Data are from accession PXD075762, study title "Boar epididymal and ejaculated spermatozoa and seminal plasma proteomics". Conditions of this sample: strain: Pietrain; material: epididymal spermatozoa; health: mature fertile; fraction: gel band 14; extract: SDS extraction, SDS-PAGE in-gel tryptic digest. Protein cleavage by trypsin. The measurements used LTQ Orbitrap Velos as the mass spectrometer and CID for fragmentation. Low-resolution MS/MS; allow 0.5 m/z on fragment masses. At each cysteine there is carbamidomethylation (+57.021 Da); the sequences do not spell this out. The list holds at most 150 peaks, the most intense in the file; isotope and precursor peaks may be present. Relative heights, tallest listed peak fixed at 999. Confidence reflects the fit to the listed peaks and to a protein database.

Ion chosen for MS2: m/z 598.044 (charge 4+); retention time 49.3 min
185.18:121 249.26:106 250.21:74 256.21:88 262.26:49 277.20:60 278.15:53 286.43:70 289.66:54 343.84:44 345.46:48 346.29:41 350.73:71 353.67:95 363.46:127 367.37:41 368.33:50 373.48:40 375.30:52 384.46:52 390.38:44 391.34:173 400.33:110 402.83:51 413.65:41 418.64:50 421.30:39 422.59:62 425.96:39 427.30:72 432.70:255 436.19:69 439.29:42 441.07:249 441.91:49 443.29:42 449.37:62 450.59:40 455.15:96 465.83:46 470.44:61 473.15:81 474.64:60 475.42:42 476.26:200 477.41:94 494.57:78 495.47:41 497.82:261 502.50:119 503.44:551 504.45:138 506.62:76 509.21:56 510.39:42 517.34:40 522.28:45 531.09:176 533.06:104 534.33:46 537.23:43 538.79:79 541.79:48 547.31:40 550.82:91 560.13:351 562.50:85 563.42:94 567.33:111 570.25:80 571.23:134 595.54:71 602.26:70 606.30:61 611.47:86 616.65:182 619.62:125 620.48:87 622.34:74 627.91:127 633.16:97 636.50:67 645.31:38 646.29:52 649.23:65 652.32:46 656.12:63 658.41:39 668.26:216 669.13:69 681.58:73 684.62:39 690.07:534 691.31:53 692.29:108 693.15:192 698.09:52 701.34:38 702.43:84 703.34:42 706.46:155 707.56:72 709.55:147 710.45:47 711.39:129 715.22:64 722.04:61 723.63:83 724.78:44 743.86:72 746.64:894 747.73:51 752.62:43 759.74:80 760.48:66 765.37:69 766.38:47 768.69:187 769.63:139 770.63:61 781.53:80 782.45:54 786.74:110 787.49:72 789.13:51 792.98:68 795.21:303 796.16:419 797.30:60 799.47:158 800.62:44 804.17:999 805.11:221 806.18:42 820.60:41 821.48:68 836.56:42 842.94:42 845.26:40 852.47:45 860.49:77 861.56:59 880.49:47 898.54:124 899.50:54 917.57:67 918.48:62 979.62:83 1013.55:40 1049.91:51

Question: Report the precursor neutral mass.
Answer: 2388.147 Da, calculated as (m/z − 1.00728) × 4.

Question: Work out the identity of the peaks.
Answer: b2-NH3 (249.26), y2 (262.26), y3 (391.34), b7^2+ (400.33), y9^2+ (503.44), y4 (504.45), y10^2+ (560.13), y11^2+ (616.65), y12^2+ (690.07), b12^2+ (693.15), y6 (706.46), y6 isotope (707.56), y13^2+ (746.64), y14^2+ (796.16), b7 (799.47), b7 isotope (800.62), b8 (898.54), b8 isotope (899.50)

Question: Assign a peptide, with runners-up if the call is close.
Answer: QHSNSNMVIM(+15.99)LIGNKSDLESR
Confidence in the match: 0.99